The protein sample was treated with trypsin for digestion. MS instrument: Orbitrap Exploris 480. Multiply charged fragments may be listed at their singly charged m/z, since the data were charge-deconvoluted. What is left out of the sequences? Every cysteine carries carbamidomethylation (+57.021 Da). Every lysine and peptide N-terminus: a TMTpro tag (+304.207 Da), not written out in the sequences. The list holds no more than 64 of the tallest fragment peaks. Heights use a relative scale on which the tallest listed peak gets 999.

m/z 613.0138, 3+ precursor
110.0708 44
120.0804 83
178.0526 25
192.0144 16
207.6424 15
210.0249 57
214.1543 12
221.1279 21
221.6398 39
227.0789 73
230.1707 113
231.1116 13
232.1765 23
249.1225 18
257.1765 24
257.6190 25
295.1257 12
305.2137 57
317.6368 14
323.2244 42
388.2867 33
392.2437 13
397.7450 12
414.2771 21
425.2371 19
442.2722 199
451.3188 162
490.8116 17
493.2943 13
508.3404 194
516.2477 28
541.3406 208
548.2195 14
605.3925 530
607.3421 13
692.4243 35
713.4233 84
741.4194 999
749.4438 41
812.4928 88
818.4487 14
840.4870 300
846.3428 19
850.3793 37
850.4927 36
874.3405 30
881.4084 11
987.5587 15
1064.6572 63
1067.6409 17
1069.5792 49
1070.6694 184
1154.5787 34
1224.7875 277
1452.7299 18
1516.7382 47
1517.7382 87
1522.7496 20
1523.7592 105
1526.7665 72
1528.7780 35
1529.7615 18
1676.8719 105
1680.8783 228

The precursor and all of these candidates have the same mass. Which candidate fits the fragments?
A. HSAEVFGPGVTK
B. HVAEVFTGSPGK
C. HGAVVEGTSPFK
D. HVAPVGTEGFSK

(B)
Count of matched b and y ions: 3 for A, 12 for B, 4 for C and 4 for D.

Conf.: highly likely
Peak annotations:
110.0708,imm H
120.0804,imm F
221.1279,int. FT-CO
221.6398,b1++
231.1116,int. FT-H2O
249.1225,int. FT
305.2137,tag ion
414.2771,a1+
442.2722,b1+
451.3188,y1+
508.3404,y2+
541.3406,b2+
605.3925,y3+
607.3421,prec-NH3+++
692.4243,y4+
713.4233,a4+
741.4194,b4+
749.4438,y5+
812.4928,a5+
840.4870,b5+
850.4927,y6+
987.5587,b6+